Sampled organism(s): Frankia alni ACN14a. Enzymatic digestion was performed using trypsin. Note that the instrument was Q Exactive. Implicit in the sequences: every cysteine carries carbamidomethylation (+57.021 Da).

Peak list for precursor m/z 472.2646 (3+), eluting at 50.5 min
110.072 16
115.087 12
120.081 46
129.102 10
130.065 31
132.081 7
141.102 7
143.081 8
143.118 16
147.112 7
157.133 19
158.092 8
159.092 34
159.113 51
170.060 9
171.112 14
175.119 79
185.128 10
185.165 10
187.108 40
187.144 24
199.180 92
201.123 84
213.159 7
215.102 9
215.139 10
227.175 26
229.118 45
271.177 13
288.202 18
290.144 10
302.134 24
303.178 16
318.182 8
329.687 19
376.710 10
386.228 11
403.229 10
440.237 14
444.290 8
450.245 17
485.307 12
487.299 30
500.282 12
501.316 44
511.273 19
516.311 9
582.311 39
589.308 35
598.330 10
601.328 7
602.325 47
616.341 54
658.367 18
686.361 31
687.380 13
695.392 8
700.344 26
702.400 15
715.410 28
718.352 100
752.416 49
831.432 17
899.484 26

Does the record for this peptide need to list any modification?
No reportable modification.

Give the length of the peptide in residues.
The peptide has 12 residues.

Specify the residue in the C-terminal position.
The residue is arginine (R).

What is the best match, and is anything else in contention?
TLREWLDGGVLR
Posterior probability: 99%

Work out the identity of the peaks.
158.092 is y(1)-NH3, 159.092 is immonium W, 175.119 is y(1), 187.144 is a(2), 215.139 is b(2), 271.177 is y(2)-NH3, 288.202 is y(2), 444.290 is y(4), 500.282 is b(4), 501.316 is y(5), 598.330 is y(6)-H2O, 616.341 is y(6), 658.367 is a(5), 686.361 is b(5)